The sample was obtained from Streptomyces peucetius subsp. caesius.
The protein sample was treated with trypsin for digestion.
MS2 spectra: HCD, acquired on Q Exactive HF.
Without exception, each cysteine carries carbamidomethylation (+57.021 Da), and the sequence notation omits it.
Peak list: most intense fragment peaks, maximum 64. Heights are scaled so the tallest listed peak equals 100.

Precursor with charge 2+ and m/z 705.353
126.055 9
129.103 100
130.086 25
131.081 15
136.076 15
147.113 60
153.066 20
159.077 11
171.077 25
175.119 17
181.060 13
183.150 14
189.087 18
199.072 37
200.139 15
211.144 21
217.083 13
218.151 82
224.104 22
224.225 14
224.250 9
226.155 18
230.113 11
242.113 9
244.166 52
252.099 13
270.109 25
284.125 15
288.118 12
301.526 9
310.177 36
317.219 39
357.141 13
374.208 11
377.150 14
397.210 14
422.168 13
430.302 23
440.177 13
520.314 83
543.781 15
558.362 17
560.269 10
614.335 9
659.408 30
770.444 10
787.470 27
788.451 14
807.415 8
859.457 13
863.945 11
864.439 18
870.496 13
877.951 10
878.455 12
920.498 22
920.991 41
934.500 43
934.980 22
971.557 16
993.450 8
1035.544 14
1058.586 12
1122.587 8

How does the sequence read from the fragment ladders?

From precursor m/z 705.353 and charge 2+, the neutral mass comes to 1408.691 Da.

y series, C-terminal end first, starting from the mass of water plus a proton (19.018):
y1 147.113: +128.095 = K
y2 218.151: +71.038 = A
y3 317.219: +99.068 = V
y4 430.302: +113.083 = L/I
y5 558.362: +128.060 = Q
y6 659.408: +101.046 = T
y7 787.470: +128.062 = Q
y8 934.500: +147.030 = M(+15.99)
y9 1035.544: +101.044 = T
y10 1122.587: +87.043 = S
Last y ion to whole peptide (MH+): 287.11 = a gap (could be T + W, in either order)

b series from the N-terminal end, starting value H+ (1.007):
b2 217.083: +216.076 = a gap (could be D + T, or E + S, in either order)
b3 288.118: +71.035 = A

Partial sequence: <gap 216.076>ASTM[+15.9949]QTQLVAK. I and L are not distinguished.

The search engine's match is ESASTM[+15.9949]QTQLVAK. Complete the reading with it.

216.076 Da is ES, whose residues add up to 216.075.
The peptide's calculated mass is 1408.687 Da.

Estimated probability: 99%
What each peak is: y1-H2O = 129.10 | y1-NH3 = 130.09 | y1 = 147.11 | a2 = 189.09 | b2-H2O = 199.07 | y2-H2O = 200.14 | b2 = 217.08 | y2 = 218.15 | b3-H2O = 270.11 | b3 = 288.12 | y3 = 317.22 | b4-H2O = 357.14 | int(TM[+15.9949]Q) = 377.15 | y4 = 430.30 | y5 = 558.36 | y6 = 659.41 | y7-NH3 = 770.44 | y7 = 787.47 | y8 = 934.50 | y9-CH4SO = 971.56 | y9 = 1035.54 | y10-CH4SO = 1058.59 | y10 = 1122.59